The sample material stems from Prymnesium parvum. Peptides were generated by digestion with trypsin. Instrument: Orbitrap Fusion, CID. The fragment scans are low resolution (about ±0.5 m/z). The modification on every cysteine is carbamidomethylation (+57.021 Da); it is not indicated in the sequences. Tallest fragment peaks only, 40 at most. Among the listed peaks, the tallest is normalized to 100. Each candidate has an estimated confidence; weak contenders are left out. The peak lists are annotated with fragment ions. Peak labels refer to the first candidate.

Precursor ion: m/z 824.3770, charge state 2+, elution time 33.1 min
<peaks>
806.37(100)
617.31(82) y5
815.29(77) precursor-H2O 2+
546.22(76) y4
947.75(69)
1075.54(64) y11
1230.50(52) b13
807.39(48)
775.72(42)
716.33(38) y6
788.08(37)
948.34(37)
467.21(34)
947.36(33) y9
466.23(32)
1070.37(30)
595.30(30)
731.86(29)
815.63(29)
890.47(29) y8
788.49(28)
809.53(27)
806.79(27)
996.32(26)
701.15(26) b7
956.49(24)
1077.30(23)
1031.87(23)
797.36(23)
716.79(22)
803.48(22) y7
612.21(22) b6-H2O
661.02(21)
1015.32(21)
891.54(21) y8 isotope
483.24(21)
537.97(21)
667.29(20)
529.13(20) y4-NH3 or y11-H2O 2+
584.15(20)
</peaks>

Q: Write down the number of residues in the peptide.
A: The peptide has 16 residues.

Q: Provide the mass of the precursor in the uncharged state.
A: 1646.739 Da [(m/z − 1.00728) × 2].

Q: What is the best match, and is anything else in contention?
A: ESVEQGAGSSVAQENR 99%

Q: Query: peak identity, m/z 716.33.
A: m/z 716.33 corresponds to y6, i.e. the last 6 residues (VAQENR), charge 1+.

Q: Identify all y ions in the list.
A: y4, y5, y6, y7, y8, y9 and y11.